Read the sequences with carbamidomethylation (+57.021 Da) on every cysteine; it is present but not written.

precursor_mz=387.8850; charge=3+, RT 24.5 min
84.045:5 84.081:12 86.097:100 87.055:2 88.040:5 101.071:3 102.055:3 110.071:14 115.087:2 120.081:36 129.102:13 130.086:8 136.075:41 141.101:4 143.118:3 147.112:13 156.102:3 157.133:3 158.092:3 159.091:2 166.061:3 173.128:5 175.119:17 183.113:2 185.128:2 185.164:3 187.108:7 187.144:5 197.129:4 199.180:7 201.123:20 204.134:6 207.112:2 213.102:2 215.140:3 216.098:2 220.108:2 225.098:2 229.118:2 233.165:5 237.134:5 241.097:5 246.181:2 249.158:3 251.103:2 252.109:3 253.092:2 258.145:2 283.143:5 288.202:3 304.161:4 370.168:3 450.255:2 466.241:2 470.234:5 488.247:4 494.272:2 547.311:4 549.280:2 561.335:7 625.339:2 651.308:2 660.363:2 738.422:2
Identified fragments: Imm-K-NH3 84.081, Imm-L/I 86.097, Imm-N 87.055, Imm-H 110.071, Imm-F 120.081, y1-H2O 129.102, y1-NH3 130.086, Imm-Y 136.075, y1 147.112, a2 233.165, int(NH) 252.109, y4-NH3 494.272, y5 625.339, y6 738.422
Peptide matches:
1) IFYINHNIK | 0.90
Modified residues: none
Chemical formula: C56H84N14O13
Precursor error: -0.9 ppm
Bonds covered: 3 of 8
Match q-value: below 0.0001
Protein: E3 ubiquitin-protein ligase NEDD4 (NEDD4, P46934)
Residues: 908-916
Measured neutral mass: 1160.633 Da
Residues the ladder does not order: I1-Y3, N5-I8

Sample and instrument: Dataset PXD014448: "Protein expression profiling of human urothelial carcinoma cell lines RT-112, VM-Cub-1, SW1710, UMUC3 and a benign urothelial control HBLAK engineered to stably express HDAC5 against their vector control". The analysed material came from Homo sapiens. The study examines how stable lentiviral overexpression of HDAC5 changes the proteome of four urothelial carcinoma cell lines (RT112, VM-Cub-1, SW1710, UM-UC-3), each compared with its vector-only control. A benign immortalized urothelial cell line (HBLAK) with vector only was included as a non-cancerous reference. Sample details: strain: UM-UC-3; material: cultured cells; genotype: HDAC5 overexpression (lentiviral); health: urothelial carcinoma; medium: DMEM GlutaMAX with 10% fetal calf serum. Digest: trypsin. Data were collected with HCD fragmentation on Q Exactive.